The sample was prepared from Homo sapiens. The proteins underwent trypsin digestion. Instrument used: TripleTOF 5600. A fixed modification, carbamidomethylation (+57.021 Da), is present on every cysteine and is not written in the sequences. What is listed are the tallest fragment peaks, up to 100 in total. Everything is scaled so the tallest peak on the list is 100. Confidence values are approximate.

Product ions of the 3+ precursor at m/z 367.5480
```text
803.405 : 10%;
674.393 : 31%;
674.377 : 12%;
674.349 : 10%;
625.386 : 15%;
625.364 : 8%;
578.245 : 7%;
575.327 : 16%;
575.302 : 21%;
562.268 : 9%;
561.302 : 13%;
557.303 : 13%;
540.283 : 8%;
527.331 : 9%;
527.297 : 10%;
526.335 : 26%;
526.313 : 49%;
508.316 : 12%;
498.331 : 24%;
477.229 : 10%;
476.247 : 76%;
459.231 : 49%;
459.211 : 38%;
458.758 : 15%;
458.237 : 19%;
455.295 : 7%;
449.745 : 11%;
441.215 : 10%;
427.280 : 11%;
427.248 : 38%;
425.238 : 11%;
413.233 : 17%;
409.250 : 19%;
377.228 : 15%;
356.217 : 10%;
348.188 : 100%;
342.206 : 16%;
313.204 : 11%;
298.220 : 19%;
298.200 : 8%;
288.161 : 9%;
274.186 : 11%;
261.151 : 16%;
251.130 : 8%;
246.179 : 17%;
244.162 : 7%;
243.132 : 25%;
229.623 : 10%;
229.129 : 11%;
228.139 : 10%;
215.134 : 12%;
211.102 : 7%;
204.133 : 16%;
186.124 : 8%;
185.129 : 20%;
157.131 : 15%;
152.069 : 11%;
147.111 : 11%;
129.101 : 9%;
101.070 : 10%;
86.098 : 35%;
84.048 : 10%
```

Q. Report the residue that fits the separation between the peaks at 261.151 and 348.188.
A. It works out to 87.037, which fits serine (S) (residue mass 87.032).

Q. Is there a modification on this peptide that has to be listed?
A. No modification to report.

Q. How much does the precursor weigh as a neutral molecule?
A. It is 1099.622 Da, since (m/z − 1.00728) × 3 gives that value.

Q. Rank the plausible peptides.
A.
1. ALLEVVQSGGK, firm

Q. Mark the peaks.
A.
86.098,immonium L/I
101.070,immonium Q
129.101,y1-H2O
147.111,y1
157.131,a2
185.129,b2
186.124,y2-H2O
204.133,y2
229.623,y5-H2O²⁺
243.132,internal LE
261.151,y3
288.161,y6²⁺
348.188,y4
356.217,internal LLE
409.250,b4-H2O
427.248,b4
449.745,y9-H2O²⁺
458.237,y5-H2O
458.758,y9²⁺
459.211,y5-NH3
476.247,y5
508.316,b5-H2O
557.303,y6-H2O
625.386,b6
674.377,y7

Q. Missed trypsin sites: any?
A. No missed sites.

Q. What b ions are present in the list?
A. b2, b4 and b6.

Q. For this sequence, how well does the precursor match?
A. The deviation from the calculated m/z of 367.5485 is -1.4 ppm.